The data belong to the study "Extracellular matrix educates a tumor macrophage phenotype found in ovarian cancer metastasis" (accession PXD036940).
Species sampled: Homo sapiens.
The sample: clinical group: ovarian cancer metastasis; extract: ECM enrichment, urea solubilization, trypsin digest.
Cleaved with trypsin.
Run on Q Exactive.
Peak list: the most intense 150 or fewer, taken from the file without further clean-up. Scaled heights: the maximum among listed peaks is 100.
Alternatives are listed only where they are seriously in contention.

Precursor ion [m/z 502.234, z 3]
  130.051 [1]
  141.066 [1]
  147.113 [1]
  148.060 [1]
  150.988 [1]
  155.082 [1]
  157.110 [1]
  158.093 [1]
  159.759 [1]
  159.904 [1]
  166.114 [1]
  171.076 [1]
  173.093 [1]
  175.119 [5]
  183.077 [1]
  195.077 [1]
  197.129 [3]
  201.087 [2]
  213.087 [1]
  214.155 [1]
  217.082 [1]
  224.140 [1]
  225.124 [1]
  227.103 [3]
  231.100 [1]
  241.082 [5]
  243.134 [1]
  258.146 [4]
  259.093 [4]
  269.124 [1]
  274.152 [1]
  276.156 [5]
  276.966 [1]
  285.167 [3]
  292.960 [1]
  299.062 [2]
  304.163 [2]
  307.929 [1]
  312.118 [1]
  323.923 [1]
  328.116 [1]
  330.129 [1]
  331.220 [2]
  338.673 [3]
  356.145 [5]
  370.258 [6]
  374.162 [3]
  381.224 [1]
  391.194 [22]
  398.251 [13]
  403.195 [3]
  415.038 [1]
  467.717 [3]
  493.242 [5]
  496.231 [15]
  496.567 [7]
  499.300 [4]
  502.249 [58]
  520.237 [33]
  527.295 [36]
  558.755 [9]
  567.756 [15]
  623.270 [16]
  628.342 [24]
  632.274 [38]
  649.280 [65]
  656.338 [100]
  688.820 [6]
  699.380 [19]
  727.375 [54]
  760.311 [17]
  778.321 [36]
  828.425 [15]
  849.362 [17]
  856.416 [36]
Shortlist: {"RQLEEAEEESQ(deam)R": 0.99}
Mods: deamidation on Q11
Intensity explained: 74%
Cleavages seen: 10 of 11
Protein: Myosin-11 (MYH11, P35749)
Organism: Homo sapiens
Order not fixed by the main ion series: R1-Q2
Peak assignments:
b5: 656.34
y5: 649.28
b6: 727.38
b7: 856.42
y6: 778.32
b4: 527.30
y4: 520.24
a5: 628.34
y3: 391.19
a6: 699.38
y7: 849.36
y6-H2O: 760.31
precursor-H2O^3: 496.23
a7: 828.43
b3: 398.25
precursor-H2O^3 isotope: 496.57
a3: 370.26
y1: 175.12
EE-H2O internal: 241.08
a4: 499.30
EE internal: 259.09
b2: 285.17
EA internal: 201.09
y2: 304.16
EEA-H2O internal: 312.12
b3-NH3: 381.22
EA-CO internal: 173.09
EEA internal: 330.13
LE-H2O internal: 225.12
y1-NH3: 158.09
ES internal: 217.08
EE-CO internal: 231.10
LE internal: 243.13
EA-H2O internal: 183.08
y1-H2O: 157.11